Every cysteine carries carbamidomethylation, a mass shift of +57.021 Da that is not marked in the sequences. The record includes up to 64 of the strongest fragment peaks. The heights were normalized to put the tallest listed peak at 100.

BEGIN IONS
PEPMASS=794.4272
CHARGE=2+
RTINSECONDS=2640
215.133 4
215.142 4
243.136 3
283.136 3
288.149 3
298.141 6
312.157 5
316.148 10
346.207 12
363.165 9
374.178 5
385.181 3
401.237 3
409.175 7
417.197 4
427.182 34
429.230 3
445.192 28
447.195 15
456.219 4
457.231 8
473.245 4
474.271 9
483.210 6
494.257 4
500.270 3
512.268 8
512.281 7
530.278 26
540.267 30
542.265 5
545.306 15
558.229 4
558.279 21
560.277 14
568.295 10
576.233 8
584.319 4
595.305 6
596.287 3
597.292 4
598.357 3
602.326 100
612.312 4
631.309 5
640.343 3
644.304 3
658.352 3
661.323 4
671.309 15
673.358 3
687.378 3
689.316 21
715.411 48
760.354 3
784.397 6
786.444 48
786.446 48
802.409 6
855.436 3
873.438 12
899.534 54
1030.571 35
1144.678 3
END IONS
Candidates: {"ELSDLMLALGAQAGAK": "firm, 99%"}
Modifications: none
Precursor mass error: +3.8 ppm
Share of listed intensity explained: 71%
Protein: DNA topoisomerase 4 subunit B (parE, O54479)
Organism: Caulobacter vibrioides
Fragment ions: {"a2": 215.142, "b2": 243.136, "internal LSD-H2O": 298.141, "b3-H2O": 312.157, "internal LSD": 316.148, "y4": 346.207, "a4": 417.197, "b4-H2O": 427.182, "b4": 445.192, "internal DLML": 473.245, "y5": 474.271, "a5": 530.278, "b5-H2O": 540.267, "y6": 545.306, "b5": 558.279, "y7": 602.326, "a6": 661.323, "b6-H2O": 671.309, "y14++": 673.358, "b6": 689.316, "y8": 715.411, "b7-H2O": 784.397, "y9": 786.446, "b7": 802.409, "b8-H2O": 855.436, "b8": 873.438, "y10": 899.534, "y11": 1030.571}

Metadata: Taxonomy: Caulobacter vibrioides NA1000. Sample details: strain: NA1000; material: whole cells. Digested with trypsin. Spectra were acquired on timsTOF Pro.